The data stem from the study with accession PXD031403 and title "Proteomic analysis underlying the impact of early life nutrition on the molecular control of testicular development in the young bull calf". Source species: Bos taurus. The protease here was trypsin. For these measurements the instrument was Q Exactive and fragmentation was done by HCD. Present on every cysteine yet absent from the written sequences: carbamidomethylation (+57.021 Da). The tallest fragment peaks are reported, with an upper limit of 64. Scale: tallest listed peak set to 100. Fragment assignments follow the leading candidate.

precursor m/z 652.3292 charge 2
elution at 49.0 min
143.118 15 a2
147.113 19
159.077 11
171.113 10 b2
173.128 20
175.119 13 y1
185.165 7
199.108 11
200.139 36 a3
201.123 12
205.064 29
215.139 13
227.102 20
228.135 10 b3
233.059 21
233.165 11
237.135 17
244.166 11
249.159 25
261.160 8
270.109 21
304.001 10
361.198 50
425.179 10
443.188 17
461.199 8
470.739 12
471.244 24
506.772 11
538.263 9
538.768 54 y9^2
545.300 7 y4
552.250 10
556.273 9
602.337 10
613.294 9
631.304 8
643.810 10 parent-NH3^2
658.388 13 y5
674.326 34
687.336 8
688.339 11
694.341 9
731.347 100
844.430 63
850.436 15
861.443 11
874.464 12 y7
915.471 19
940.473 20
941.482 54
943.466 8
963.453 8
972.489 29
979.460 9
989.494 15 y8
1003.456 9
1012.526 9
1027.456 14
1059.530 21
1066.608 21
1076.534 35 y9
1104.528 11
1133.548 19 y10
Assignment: GLGSDSELQIER
Certainty: 0.99
Mods: none | Share of listed intensity explained: 21% | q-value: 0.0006 | Taxon: Bos taurus | Residues whose order the peaks leave open: G1-L2, S6-E7, Q9-E11